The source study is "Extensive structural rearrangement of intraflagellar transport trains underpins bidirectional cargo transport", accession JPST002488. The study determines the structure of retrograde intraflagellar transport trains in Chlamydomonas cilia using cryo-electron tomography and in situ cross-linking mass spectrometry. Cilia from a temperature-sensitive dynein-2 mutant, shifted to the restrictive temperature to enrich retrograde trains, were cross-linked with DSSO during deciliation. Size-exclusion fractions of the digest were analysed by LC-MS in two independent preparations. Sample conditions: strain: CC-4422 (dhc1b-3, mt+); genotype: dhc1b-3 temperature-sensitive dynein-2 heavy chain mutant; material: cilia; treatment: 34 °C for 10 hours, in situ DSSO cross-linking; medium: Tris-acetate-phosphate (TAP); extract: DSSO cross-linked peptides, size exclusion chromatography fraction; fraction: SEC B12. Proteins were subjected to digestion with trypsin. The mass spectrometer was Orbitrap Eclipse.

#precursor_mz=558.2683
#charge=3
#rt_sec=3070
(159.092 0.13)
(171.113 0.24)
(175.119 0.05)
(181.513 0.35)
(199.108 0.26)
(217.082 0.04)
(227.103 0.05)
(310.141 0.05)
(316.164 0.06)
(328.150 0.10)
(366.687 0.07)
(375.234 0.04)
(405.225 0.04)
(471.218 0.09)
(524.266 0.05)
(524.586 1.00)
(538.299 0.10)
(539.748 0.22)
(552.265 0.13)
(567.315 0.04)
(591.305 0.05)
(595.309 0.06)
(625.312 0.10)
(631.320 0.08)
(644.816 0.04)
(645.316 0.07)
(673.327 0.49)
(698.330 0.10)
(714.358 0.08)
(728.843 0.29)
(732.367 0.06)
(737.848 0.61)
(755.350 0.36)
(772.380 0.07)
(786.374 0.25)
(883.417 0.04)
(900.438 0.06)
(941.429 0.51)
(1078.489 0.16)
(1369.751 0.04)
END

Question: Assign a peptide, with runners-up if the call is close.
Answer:
- TPEGPIHWGC(cam)YLSR - high, 99%

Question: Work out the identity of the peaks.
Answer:
W immonium 159.092
a2 171.113
y1 175.119
b2 199.108
int PE 227.103
b3-H2O 310.141
b3 328.150
b7^2 366.687
y3 375.234
int GPIH 405.225
y7^2 471.218
y13^3 524.586
y4 538.299
y8^2 539.748
parent-H2O^3 552.265
a6 567.315
int PIHWG 591.305
b6 595.309
int PEGPIH 631.320
y10^2 644.816
y11^2 673.327
y5 698.330
b7-H2O 714.358
y12-H2O^2 728.843
b7 732.367
y12^2 737.848
y6 755.350
y13^2 786.374
b8-H2O 900.438
y7 941.429
y8 1078.489